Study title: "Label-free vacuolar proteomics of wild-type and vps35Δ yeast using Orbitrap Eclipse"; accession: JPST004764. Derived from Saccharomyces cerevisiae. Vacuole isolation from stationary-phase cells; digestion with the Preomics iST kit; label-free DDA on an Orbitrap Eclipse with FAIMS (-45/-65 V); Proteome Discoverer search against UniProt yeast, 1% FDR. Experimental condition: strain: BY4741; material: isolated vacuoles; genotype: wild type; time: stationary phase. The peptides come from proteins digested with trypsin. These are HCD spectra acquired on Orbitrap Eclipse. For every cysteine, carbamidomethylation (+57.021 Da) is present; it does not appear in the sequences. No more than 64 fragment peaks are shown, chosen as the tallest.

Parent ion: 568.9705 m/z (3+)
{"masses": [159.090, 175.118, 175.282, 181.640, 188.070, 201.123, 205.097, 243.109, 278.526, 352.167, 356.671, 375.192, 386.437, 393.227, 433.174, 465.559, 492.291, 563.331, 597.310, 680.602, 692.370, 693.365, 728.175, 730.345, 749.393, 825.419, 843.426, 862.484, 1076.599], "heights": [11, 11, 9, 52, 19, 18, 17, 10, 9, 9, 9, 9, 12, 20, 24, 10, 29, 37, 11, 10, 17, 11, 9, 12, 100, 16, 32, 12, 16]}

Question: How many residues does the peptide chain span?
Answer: It has 16 residues.

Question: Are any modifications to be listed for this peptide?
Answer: The answer is yes: oxidation on M4.

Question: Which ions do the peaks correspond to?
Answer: 175.118 -> y(1) +R, 393.227 -> y(3) +FA, 492.291 -> y(4) +V, 563.331 -> y(5) +A, 692.370 -> y(6) +E, 749.393 -> y(7) +G, 862.484 -> y(8) +I, 1076.599 -> y(10) +TL, 433.174 -> b(4), 730.345 -> b(7) +PVT, 843.426 -> b(8) +L, 825.419 -> b(8)-18, 201.123 -> a(2)

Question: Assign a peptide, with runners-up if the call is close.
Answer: DLGM[Oxidation]PVTLIGEAVFAR - 0.99